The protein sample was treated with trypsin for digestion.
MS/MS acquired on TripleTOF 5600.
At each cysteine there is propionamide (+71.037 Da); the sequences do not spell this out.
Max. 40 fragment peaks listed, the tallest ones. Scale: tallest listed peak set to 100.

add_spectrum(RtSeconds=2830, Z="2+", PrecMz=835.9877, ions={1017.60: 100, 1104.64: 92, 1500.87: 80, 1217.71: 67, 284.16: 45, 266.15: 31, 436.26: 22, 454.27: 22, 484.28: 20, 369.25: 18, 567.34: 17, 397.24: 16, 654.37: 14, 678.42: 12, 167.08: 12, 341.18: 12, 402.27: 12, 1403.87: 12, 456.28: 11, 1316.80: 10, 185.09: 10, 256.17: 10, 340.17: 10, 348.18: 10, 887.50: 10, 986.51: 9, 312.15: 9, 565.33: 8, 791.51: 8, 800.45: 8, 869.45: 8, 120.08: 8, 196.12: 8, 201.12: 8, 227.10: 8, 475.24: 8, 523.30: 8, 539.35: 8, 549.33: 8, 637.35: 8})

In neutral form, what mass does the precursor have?
Computed: 1669.961 Da. Method: (m/z − 1.00728) × 2.

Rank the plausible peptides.
GIPSVLSPELLYALAK, near certain, 99%

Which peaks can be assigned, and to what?
y9 1017.60, y10 1104.64, y14 1500.87, y11 1217.71, internal-PSV 284.16, b5-H2O 436.26, b5 454.27, internal-PSVLS 484.28, b6 567.34, b7 654.37, y6 678.42, y4 402.27, y12 1316.80, internal-PS 185.09, y5 565.33, y7 791.51, y2-NH3 201.12, internal-PE 227.10, a6 539.35, b6-H2O 549.33

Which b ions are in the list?
b5, b6 and b7.

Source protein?
Fucose mutarotase (fuom, A0A8P4KCA0), residues 6 to 21.

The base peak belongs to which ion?
For m/z 1017.60, the assignment is y9: the last 9 residues (PELLYALAK), charge 1+.

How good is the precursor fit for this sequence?
Calc. m/z 835.9900, error -2.8 ppm.